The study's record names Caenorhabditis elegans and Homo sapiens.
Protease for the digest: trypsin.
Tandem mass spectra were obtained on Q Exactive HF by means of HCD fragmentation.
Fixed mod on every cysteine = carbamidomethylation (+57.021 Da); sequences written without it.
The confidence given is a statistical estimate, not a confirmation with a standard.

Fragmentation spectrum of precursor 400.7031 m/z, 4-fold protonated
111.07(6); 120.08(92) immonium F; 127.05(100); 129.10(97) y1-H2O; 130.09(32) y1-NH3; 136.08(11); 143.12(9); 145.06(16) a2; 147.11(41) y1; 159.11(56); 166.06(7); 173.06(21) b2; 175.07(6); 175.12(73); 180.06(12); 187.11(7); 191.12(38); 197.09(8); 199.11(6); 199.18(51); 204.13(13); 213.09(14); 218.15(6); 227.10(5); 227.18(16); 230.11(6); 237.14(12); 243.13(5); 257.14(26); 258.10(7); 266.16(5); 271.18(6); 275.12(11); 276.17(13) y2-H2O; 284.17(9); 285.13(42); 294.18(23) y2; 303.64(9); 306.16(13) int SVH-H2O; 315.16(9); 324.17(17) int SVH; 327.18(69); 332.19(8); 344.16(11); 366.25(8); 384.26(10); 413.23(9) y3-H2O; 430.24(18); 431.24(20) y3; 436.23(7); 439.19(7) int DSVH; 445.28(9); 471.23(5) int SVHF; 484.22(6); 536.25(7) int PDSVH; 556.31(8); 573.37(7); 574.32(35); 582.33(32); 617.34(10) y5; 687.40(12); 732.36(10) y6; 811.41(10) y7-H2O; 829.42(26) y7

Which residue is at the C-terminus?
Lysine, i.e. K.

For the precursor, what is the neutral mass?
By the relation M = (m/z − 1.00728) × 4, M is 1598.783 Da.

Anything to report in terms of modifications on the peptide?
Negative.

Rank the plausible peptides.
GDSVHFKPDSVHFK (0.99)